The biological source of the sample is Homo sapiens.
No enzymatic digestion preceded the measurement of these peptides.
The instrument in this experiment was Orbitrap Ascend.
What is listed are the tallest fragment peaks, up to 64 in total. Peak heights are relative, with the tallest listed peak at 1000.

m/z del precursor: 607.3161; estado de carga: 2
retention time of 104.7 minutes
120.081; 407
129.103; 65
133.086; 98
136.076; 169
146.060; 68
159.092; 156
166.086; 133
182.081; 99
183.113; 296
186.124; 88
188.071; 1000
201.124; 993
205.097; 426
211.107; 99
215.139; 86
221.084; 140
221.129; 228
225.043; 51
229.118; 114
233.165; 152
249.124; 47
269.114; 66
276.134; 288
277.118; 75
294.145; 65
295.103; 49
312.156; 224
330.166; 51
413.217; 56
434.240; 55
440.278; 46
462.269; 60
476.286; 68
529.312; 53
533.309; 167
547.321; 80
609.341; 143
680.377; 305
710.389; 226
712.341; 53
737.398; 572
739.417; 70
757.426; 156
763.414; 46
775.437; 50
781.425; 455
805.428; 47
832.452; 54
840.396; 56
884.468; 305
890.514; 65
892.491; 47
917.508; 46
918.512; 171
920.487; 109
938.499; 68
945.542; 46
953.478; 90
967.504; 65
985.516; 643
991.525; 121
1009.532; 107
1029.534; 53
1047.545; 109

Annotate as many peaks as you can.
mz,ion
201.124,a2
985.516,y8
737.398,y6
205.097,y1
120.081,imm(F)
680.377,y5
884.468,y7
276.134,y2
221.129,TF-CO internal
312.156,b3-H2O
136.076,imm(Y)
159.092,imm(W)
757.426,b7-H2O
991.525,b9-H2O
229.118,b2
920.487,b8-H2O
1009.532,b9
211.107,b2-H2O
186.124,GK internal
476.286,KLYA internal
938.499,b8
967.504,y8-H2O
462.269,GKLY internal
434.240,TFGK internal
330.166,b3
775.437,b7
249.124,TF internal

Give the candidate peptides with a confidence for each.
EVTFGKLYAW (almost certain, 99%)

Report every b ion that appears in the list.
b2, b3, b7, b8 and b9.

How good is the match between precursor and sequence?
Error -0.2 ppm vs. calculated m/z 607.3162.

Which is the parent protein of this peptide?
Putative HERC2-like protein 3 (HERC2P3, Q9BVR0), residues 457 to 466 (not unique: other genes encoding it, 1).